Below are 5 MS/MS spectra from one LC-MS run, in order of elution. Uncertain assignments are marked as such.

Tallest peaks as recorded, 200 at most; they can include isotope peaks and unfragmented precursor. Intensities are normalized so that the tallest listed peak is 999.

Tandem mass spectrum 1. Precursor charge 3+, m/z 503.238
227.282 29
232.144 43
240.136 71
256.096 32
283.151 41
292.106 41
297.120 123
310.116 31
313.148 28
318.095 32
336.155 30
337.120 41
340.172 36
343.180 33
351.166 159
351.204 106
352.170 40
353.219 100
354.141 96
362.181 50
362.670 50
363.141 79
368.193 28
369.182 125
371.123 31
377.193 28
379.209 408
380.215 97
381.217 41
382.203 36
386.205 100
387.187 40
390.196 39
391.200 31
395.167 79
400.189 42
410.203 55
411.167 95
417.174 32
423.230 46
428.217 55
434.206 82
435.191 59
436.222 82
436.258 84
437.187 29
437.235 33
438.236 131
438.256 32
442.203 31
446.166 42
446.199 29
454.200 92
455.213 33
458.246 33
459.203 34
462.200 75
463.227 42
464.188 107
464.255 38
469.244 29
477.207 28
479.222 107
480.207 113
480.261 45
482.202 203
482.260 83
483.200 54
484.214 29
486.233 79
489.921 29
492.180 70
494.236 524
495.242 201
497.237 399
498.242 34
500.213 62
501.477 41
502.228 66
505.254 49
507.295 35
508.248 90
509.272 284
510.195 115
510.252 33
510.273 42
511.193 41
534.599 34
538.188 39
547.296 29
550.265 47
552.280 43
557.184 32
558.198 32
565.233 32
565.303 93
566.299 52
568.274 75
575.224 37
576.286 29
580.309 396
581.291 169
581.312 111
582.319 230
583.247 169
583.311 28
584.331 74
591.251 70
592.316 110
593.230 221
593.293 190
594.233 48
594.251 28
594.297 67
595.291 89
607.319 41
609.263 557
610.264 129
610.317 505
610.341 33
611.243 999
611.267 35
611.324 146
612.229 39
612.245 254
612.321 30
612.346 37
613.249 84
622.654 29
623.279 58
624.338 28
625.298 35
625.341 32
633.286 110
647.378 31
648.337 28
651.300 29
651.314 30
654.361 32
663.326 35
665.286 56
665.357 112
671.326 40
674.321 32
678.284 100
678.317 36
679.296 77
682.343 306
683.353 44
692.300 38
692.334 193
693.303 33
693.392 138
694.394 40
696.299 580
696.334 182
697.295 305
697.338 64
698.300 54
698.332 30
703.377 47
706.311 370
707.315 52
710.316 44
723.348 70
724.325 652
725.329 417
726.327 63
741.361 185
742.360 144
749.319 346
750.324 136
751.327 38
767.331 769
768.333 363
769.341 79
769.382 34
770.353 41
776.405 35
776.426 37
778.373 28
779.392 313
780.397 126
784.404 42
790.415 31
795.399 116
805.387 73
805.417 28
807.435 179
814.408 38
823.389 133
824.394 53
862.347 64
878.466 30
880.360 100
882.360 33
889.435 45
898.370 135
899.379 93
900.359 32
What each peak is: 232.144 y2, 379.209 y3, 494.236 y4, 609.263 y5, 696.299 y6, 767.331 y7, 898.370 y8, 240.136 b2, 369.182 b3, 497.237 b4, 610.317 b5, 741.361 b6, 362.181 y3-NH3, 477.207 y4-NH3, 591.251 y5-H2O, 678.284 y6-H2O, 749.319 y7-H2O, 880.360 y8-H2O, 351.166 b3-H2O, 479.222 b4-H2O, 480.207 b4-NH3, 592.316 b5-H2O, 593.293 b5-NH3, 723.348 b6-H2O, 724.325 b6-NH3, 362.670 b6-NH3^2, 469.244 a4, 318.095 int(SDD), 368.193 int(KEQ-H2O), 386.205 int(KEQ), 352.170 b3-H2O 13C, 380.215 y3 13C, 381.217 y3 13C2, 495.242 y4 13C, 498.242 b4 13C, 594.297 b5-NH3 13C, 610.264 y5 13C, 725.329 b6-NH3 13C, 726.327 b6-NH3 13C2, 742.360 b6 13C, 750.324 y7-H2O 13C, 751.327 y7-H2O 13C2, 768.333 y7 13C, 769.341 y7 13C2, 899.379 y8 13C
Sequence: [-18.0106]-EKEQLMASDDFGR
Estimated probability: 65%
Competing matches: other, probability 35%
Observed mass: 1506.692 Da

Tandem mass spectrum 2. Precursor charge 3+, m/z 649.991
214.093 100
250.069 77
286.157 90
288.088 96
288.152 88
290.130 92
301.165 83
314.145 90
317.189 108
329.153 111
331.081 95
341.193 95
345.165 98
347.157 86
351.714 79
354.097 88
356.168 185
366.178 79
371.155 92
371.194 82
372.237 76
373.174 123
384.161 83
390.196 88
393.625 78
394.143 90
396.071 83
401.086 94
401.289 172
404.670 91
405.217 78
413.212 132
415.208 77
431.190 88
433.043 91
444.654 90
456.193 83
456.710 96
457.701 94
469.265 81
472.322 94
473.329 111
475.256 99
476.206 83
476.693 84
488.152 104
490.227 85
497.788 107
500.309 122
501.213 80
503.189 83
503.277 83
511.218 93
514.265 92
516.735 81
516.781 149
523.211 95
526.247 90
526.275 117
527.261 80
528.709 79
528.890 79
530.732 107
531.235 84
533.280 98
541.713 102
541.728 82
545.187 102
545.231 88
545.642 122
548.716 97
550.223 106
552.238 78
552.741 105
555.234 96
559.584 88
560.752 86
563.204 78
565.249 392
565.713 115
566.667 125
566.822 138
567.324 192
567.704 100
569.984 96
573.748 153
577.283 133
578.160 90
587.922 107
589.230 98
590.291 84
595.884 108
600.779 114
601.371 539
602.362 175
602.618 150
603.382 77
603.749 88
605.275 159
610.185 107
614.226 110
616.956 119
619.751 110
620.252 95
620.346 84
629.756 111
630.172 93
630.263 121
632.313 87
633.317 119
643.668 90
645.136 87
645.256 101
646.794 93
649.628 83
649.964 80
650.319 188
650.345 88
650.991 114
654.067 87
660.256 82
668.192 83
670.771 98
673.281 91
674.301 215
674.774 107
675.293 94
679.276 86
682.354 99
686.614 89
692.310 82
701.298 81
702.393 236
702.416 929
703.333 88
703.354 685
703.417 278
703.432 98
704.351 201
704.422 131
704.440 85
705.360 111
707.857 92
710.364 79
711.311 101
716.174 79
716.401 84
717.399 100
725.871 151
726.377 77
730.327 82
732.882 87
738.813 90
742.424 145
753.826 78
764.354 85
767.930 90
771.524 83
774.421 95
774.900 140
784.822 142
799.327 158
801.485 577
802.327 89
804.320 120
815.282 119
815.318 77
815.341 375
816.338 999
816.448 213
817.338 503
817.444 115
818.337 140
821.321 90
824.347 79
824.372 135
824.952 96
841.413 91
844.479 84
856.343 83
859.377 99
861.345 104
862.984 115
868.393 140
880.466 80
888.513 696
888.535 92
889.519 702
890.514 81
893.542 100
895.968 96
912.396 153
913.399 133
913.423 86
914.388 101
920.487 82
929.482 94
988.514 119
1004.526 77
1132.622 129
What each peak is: 401.289 y3, 472.322 y4, 601.371 y5, 702.416 y6, 351.714 y6^2, 801.485 y7, 888.513 y8, 1132.622 y10, 566.822 y10^2, 341.193 b3, 526.275 b5, 815.341 b7, 912.396 b8, 456.710 b8^2, 573.748 b10^2, 565.249 b10-NH3^2, 643.668 p-H2O^3, 567.324 y10^2 13C, 703.417 y6 13C, 704.422 y6 13C2, 816.338 b7 13C, 817.338 b7 13C2, 818.337 b7 13C3, 889.519 y8 13C, 913.399 b8 13C
Sequence: RPSANC[+71.0371]DPFSVTEALIR with an M+1 precursor
Estimated probability: 60%
Competing matches: RPSAN[+0.9840]C[+71.0371]DPFSVTEALIR, probability 30%; other, probability 10%
Protein: Glutamine synthetase (GLUL, P15104); Organism: Homo sapiens; Observed mass: 1946.951 Da (M+1 peak)

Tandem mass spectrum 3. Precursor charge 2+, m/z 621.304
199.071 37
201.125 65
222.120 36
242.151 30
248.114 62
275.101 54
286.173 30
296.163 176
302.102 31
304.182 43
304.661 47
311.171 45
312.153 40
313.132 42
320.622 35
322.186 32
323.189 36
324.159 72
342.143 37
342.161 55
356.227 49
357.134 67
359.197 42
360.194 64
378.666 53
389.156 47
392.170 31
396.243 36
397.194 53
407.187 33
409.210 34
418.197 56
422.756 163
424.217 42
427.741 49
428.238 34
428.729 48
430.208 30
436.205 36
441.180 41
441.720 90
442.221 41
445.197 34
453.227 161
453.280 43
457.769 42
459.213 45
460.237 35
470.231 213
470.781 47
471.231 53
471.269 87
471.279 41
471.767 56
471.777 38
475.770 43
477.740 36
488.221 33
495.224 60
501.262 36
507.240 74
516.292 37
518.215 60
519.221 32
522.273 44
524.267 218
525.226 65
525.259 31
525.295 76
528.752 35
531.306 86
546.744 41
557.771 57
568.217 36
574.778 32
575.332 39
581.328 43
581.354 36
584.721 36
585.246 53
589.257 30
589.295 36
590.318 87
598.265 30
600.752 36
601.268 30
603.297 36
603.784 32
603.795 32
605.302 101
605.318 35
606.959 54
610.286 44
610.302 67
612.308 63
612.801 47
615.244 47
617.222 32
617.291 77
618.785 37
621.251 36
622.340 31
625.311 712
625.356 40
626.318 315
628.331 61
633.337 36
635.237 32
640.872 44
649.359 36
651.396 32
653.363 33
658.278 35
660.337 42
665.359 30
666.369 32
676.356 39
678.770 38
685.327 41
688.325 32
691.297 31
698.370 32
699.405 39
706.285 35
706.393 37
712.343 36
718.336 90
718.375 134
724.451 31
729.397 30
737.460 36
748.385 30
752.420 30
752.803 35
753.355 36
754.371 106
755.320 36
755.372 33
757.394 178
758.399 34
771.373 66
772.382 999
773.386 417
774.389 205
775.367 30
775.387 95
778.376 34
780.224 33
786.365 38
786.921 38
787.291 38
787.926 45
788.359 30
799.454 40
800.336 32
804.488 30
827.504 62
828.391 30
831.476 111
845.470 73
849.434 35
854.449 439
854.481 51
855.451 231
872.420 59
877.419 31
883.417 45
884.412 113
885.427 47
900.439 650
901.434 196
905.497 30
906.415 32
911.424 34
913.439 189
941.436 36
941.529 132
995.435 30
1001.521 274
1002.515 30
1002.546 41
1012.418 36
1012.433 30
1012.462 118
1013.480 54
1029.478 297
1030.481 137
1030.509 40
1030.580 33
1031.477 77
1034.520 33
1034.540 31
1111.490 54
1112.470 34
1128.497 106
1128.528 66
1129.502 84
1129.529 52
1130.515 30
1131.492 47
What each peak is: 322.186 y2, 453.227 y3, 524.267 y4, 625.311 y5, 772.382 y6, 900.439 y7, 1029.478 y8, 342.161 b3, 470.231 b4, 617.291 b5, 718.336 b6, 436.205 y3-NH3, 507.240 y4-NH3, 754.371 y6-H2O, 883.417 y7-NH3, 441.720 y7-H2O^2, 1012.462 y8-NH3, 324.159 b3-H2O, 771.373 b7-H2O, 589.295 a5, 442.221 y7-H2O^2 13C, 471.231 b4 13C, 626.318 y5 13C, 755.372 y6-H2O 13C, 773.386 y6 13C, 774.389 y6 13C2, 775.387 y6 13C3, 1030.481 y8 13C, 1031.477 y8 13C2
Sequence: [+26.0157]-VSEQFTAMFR
Estimated probability: 90%
Mods: an acetaldehyde adduct on the N-terminus; Observed mass: 1240.593 Da; Residues the ladder does not order: V1-S2, F9-R10

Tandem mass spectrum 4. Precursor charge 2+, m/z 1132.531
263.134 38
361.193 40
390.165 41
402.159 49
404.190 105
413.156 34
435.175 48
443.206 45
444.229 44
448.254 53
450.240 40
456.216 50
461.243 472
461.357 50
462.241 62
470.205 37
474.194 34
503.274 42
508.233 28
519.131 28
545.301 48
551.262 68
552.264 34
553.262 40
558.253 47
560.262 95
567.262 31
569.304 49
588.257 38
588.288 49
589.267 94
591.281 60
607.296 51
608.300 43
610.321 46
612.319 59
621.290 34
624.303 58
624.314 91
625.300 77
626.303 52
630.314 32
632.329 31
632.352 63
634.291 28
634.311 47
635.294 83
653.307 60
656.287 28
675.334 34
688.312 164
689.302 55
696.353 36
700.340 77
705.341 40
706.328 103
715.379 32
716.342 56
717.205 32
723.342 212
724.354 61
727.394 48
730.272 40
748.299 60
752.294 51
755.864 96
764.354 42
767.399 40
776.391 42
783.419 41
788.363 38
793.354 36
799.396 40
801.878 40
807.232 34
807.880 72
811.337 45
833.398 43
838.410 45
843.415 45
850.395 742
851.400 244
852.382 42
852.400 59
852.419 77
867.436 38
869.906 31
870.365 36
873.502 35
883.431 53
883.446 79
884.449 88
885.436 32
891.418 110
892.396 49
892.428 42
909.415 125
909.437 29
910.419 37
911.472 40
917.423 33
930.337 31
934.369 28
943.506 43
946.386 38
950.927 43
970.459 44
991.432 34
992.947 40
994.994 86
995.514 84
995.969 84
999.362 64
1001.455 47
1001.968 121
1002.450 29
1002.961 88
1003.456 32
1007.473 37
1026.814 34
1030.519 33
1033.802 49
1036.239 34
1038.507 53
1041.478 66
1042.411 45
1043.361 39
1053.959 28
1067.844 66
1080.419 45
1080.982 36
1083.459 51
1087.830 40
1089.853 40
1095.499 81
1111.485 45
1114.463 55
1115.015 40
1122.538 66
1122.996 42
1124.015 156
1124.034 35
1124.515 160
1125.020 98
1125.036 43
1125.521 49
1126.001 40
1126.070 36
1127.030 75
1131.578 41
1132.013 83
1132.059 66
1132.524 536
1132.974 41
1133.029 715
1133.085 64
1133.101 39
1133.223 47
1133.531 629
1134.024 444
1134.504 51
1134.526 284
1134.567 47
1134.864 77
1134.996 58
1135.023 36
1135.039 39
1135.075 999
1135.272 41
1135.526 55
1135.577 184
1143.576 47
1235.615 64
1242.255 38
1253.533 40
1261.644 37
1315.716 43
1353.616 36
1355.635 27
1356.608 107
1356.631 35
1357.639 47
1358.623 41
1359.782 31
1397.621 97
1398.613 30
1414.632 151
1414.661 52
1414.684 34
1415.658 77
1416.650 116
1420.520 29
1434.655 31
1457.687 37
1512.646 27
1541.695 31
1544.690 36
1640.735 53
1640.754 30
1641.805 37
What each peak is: 263.134 y2, 461.243 y4, 624.303 y5, 850.395 y7, 1355.635 y12, 1541.695 y13, 404.190 b3, 551.262 b4, 723.342 b6, 909.415 b7, 1414.661 b12, 1640.735 b14, 950.927 b16^2, 1001.455 b17^2, 634.311 b5-H2O, 635.294 b5-NH3, 705.341 b6-H2O, 706.328 b6-NH3, 891.418 b7-H2O, 892.396 b7-NH3, 1397.621 b12-NH3, 992.947 b17-NH3^2, 1041.478 b18-NH3^2, 1124.015 p-NH3^2, 1132.524 p^2, 390.165 int(PEY), 552.264 b4 13C, 851.400 y7 13C, 852.400 y7 13C2, 892.428 b7-H2O 13C, 910.419 b7 13C, 1124.515 p-NH3^2 13C, 1125.020 p-NH3^2 13C2, 1125.521 p-NH3^2 13C3, 1133.029 p^2 13C, 1356.631 y12 13C, 1357.639 y12 13C2, 1398.613 b12-NH3 13C, 1415.658 b12 13C, 1416.650 b12 13C2
Sequence: QFQFTAWPDHGVPEYPTPF
Estimated probability: 99%
Mods: none; Protein: Receptor-type tyrosine-protein phosphatase S (PTPRS, Q13332); Organism: Homo sapiens; Observed mass: 2263.047 Da; Residues the ladder does not order: Q1-Q3, T5-A6, P8-V12, P13-E14, P18-F19

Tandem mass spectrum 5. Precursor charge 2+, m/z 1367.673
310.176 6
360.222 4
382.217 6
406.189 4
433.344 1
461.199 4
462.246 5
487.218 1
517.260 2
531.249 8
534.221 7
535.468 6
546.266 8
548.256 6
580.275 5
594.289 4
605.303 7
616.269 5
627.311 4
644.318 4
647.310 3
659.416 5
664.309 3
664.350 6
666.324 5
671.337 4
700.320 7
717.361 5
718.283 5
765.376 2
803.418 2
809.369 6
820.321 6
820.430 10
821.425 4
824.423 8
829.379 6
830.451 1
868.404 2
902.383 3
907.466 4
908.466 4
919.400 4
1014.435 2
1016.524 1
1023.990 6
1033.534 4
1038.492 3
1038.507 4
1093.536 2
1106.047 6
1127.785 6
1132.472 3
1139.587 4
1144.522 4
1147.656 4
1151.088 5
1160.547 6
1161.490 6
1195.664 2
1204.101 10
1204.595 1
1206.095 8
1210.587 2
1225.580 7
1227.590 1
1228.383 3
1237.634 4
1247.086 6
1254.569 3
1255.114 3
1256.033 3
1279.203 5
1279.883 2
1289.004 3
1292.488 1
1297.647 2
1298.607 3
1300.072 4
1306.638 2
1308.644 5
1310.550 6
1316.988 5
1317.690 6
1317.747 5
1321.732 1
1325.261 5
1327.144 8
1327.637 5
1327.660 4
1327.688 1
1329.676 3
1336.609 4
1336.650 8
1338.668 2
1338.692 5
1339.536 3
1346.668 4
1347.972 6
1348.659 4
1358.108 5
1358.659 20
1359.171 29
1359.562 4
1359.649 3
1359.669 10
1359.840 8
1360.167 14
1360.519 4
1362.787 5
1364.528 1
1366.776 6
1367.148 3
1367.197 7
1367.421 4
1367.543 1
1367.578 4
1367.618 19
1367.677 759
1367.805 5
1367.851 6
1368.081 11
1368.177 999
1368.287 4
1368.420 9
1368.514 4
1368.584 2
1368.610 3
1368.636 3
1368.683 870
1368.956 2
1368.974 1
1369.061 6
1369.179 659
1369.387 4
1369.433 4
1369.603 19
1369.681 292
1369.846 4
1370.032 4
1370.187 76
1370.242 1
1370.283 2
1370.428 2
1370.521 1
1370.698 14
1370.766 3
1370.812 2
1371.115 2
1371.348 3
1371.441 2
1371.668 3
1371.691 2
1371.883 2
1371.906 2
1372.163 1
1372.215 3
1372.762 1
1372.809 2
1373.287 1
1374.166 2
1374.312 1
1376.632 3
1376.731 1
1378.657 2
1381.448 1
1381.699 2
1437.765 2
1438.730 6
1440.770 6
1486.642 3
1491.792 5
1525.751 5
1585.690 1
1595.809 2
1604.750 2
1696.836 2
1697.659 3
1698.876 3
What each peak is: 462.246 y3, 664.350 y5, 820.430 y7, 907.466 y8, 1038.507 y9, 1210.587 y11, 1297.647 y12, 1204.101 y22^2, 1225.580 b11, 1338.692 b12, 1437.765 b13, 1595.809 b15, 1696.836 b16, 546.266 y4-NH3, 647.310 y5-NH3, 803.418 y7-NH3, 1378.657 y13-H2O, 1491.792 y14-H2O, 310.176 b3-H2O, 671.337 b6-H2O, 1358.659 p-H2O^2, 1367.677 p^2, 908.466 y8 13C, 1204.595 y22^2 13C, 1359.171 p-H2O^2 13C, 1359.669 p-H2O^2 13C2, 1360.167 p-H2O^2 13C3
Sequence: LP[+15.9949]TPTYGDLNHLVSATMSGVTTC[+71.0371]LR
Estimated probability: 35%
Competing matches: other, probability 65%
Observed mass: 2733.331 Da

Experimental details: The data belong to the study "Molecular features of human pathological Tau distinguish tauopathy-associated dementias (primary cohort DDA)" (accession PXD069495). The sample derives from Homo sapiens. Experimental condition: material: cerebral cortex; clinical group: chronic traumatic encephalopathy; extract: sarkosyl-insoluble fraction. Proteins were subjected to digestion with trypsin. Tandem mass spectra were obtained on timsTOF Pro.